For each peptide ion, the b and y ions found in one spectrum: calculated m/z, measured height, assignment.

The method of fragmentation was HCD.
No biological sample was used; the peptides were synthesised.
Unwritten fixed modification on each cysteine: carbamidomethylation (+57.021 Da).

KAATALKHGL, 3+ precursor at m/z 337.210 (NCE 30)
(132.102, 2300) (y1), (189.123, 2100) (y2), (200.139, 500) (b2), (271.176, 800) (b3), (284.184, 1000) (y5++), (319.703, 1400) (y6++),
(326.182, 10000) (y3), (370.227, 2800) (y7++), (372.224, 1200) (b4), (405.745, 1400) (y8++), (439.764, 400) (b9++), (441.264, 900) (y9++),
(443.261, 900) (b5), (454.277, 4700) (y4), (567.361, 2900) (y5), (638.398, 2600) (y6), (739.446, 2000) (y7), (810.483, 500) (y8)

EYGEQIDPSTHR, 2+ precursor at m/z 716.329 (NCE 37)
(175.119, 1100) (y1), (293.113, 300) (b2), (312.178, 400) (y2), (350.135, 400) (b3), (413.226, 200) (y3), (479.177, 100) (b4),
(500.258, 300) (y4), (597.310, 10000) (y5), (712.337, 1000) (y6), (825.421, 600) (y7), (953.480, 500) (y8), (1082.522, 100) (y9),
(1139.544, 500) (y10)

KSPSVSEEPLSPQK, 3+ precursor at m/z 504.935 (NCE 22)
(147.113, 200) (y1), (216.134, 300) (b2), (293.663, 300) (b6++), (335.200, 9800) (y6++), (358.185, 400) (b7++), (372.224, 1100) (y3),
(399.721, 300) (y7++), (400.219, 400) (b4), (422.706, 2000) (b8++), (459.256, 1700) (y4), (464.243, 200) (y8++), (471.232, 500) (b9++),
(499.287, 2900) (b5), (507.759, 400) (y9++), (527.774, 200) (b10++), (571.290, 200) (b11++), (572.340, 900) (y5), (586.320, 1100) (b6),
(649.335, 200) (y12++), (669.393, 10000) (y6), (683.846, 200) (b13++), (715.362, 3601) (b7), (798.436, 1000) (y7), (844.405, 3899) (b8),
(927.478, 300) (y8), (1014.510, 100) (y9)

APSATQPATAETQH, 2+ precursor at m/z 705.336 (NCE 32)
(156.077, 4500) (y1), (169.097, 2300) (b2), (256.129, 1899) (b3), (327.166, 1400) (b4), (385.183, 1899) (y3), (428.214, 1899) (b5),
(514.226, 1200) (y4), (556.273, 2100) (b6), (585.263, 1300) (y5), (669.818, 1300) (y13++), (854.400, 10000) (y8), (1083.506, 2200) (y10),
(1154.544, 1100) (y11)

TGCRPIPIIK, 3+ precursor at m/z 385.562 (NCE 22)
(147.113, 800) (y1), (159.076, 1000) (b2), (235.670, 1400) (y4++), (238.108, 400) (b4++), (260.197, 900) (y2), (286.634, 1000) (b5++),
(343.176, 900) (b6++), (373.281, 300) (y3), (391.703, 800) (b7++), (418.789, 300) (y7++), (448.245, 200) (b8++), (470.334, 3799) (y4),
(475.208, 400) (b4), (498.805, 4099) (y8++), (527.315, 10000) (y9++), (680.471, 200) (y6), (685.345, 700) (b6), (895.482, 300) (b8)

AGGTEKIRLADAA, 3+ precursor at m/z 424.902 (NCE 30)
(129.066, 600) (b2), (161.092, 600) (y2), (186.087, 300) (b3), (287.135, 300) (b4), (407.233, 500) (b8++), (416.178, 200) (b5),
(463.775, 300) (b9++), (493.785, 200) (y9++), (499.293, 600) (b10++), (556.807, 10000) (b11++), (572.820, 500) (y11++), (592.325, 2300) (b12++),
(601.330, 1500) (y12++), (616.341, 200) (y6), (729.425, 400) (y7), (857.520, 300) (y8), (1112.606, 300) (b11)

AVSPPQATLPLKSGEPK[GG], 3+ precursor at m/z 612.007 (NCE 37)
(171.113, 3201) (b2), (258.145, 700) (b3), (261.156, 1700) (y1), (355.198, 300) (b4), (358.208, 10000) (y2), (485.272, 200) (y8++),
(487.251, 100) (y3), (631.305, 300) (y5), (674.385, 100) (b14++), (740.412, 200) (y13++), (752.394, 100) (b8), (759.400, 800) (y6),
(788.938, 600) (y14++), (872.484, 200) (y7), (969.536, 2700) (y8), (1082.620, 400) (y9), (1183.668, 300) (y10), (1254.705, 500) (y11),
(1479.817, 400) (y13)

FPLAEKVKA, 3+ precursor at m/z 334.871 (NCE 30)
(218.150, 5400) (y2), (245.128, 900) (b2), (317.218, 2500) (y3), (323.200, 1300) (y6++), (358.213, 500) (b3), (379.742, 1700) (y7++),
(429.250, 2300) (b4), (445.313, 2500) (y4), (574.356, 3601) (y5), (645.393, 10000) (y6), (758.477, 4500) (y7)

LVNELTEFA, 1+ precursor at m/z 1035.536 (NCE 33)
(213.160, 2800) (b2), (237.123, 2000) (y2), (327.203, 5400) (b3), (456.245, 10000) (b4), (569.329, 1600) (b5), (670.377, 1200) (b6),
(799.420, 1000) (b7)

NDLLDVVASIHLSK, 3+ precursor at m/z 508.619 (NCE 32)
(147.113, 800) (y1), (230.077, 5000) (b2), (234.145, 1100) (y2), (242.648, 400) (y4++), (342.706, 500) (y6++), (343.161, 4399) (b3),
(347.229, 1200) (y3), (378.224, 1600) (y7++), (427.758, 1500) (y8++), (456.245, 400) (b4), (477.293, 1000) (y9++), (484.288, 3799) (y4),
(534.806, 1400) (y10++), (571.272, 900) (b5), (591.348, 1801) (y11++), (597.372, 1300) (y5), (647.890, 500) (y12++), (670.341, 600) (b6),
(684.404, 5298) (y6), (755.441, 10000) (y7), (854.509, 6699) (y8), (953.578, 1400) (y9), (1068.605, 2600) (y10)

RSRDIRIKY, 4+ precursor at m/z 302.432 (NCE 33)
(182.081, 2106) (y1), (200.624, 2632) (b3++), (244.140, 1404) (b2), (258.138, 10000) (b4++), (262.156, 8770) (b6+++), (299.851, 1578) (b7+++),
(310.176, 526) (y2), (314.680, 1754) (b5++), (342.549, 1578) (b8+++), (346.726, 526) (y5++), (392.730, 1228) (b6++), (449.272, 877) (b7++),
(482.290, 175) (y7++), (579.361, 351) (y4), (628.353, 351) (b5)